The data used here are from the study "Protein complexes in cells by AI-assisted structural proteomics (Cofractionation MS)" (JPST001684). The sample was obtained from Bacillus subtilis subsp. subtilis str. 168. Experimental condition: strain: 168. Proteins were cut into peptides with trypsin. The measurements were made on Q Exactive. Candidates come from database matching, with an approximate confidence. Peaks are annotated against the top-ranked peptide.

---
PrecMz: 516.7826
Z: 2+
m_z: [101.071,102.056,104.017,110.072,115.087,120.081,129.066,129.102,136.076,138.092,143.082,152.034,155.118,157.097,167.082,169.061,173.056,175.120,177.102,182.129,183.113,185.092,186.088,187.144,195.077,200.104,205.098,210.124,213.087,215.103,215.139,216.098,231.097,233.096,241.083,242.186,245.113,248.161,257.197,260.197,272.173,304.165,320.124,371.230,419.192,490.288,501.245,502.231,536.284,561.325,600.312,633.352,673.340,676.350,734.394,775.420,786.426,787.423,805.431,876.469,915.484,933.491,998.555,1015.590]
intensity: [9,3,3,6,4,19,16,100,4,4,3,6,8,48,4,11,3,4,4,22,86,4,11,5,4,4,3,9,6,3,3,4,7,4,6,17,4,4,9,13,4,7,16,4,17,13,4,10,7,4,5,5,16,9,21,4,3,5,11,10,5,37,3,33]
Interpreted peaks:
* 129.102 = a2
* 157.097 = b2
* 933.491 = y9
* 734.394 = y6
* 242.186 = y2-H2O
* 260.197 = y2
* 490.288 = y4
* 805.431 = y7
* 876.469 = y8
* 210.124 = b3-H2O
* 633.352 = y5
* 787.423 = y7-H2O
* 915.484 = y9-H2O
* 371.230 = y3-H2O
* 200.104 = internal-GAA
* 102.056 = immonium E
Best match: VGAATE[Methyl]TELK
Certainty: 90%
Close rivals: nothing close
Monoisotopic mass: 1031.5499 Da
Cleavages seen: 7 of 9
Protein match: Chaperonin GroEL (groEL, P28598)
Protein positions: 379-388
Protein's organism: Bacillus subtilis
Measured neutral mass: 1031.551 Da